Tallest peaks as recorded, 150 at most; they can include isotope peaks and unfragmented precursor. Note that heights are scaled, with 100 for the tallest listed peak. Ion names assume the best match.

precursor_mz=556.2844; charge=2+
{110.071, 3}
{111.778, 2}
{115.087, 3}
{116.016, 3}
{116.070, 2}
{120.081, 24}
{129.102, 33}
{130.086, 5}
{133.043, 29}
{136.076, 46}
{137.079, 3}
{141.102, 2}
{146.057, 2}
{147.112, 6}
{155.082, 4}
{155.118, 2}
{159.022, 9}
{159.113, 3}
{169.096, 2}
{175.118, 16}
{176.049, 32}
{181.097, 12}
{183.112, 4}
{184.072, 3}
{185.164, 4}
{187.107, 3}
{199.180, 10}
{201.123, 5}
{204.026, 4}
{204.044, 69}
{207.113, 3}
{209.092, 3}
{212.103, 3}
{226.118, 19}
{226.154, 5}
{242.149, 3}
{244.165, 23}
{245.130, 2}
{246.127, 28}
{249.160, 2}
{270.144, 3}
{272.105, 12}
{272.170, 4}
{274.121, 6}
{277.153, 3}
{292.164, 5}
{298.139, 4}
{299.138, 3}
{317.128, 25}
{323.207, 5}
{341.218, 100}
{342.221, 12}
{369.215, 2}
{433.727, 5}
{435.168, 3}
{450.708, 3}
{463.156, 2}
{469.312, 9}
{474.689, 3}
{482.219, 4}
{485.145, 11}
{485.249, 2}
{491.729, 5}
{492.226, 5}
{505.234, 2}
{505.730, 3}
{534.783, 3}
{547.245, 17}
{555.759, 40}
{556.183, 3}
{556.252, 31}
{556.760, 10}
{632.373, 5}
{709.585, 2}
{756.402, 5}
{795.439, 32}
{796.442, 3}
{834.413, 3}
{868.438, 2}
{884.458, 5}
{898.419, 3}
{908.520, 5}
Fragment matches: 341.218 y3 | 204.044 b1 | 136.076 imm Y | 129.102 y1-H2O | 176.049 a1 | 795.439 y6 | 133.043 imm C(cam) | 317.128 b2 | 244.165 y2 | 342.221 y3 isotope | 469.312 y4 | 147.112 y1 | 226.154 y2-H2O | 632.373 y5 | 908.520 y7 | 292.164 YK internal | 130.086 y1-NH3 | 323.207 y3-H2O | 137.079 imm Y isotope | 796.442 y6 isotope | 277.153 IY internal | 249.160 IY-CO internal
Assignment: [Carbamyl]-C[Carbamidomethyl]IYYKPPK
ID confidence: secure
Modifications: carbamylation on the N-terminus and carbamidomethylation on C1
Elemental formula: C52H78N12O13S
Theoretical neutral mass: 1110.5532 Da
Precursor mass error: +0.9 ppm
Explained intensity: 54%
Bond coverage: 7 of 7
From protein: Leukocyte-associated immunoglobulin-like receptor 1 (LAIR1, Q6GTX8)
Protein's organism: Homo sapiens
Precursor neutral mass: 1110.554 Da
Order not fixed by the main ion series: none

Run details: The sample derives from Homo sapiens. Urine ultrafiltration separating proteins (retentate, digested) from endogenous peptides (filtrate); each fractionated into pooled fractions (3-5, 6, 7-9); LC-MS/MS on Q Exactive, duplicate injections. Sample conditions: material: urine; clinical group: healthy; extract: protein fraction (ultrafiltration retentate, digested); fraction: fraction 3-5; method: LC-MS/MS, Q Exactive. Peptide fragmentation: HCD.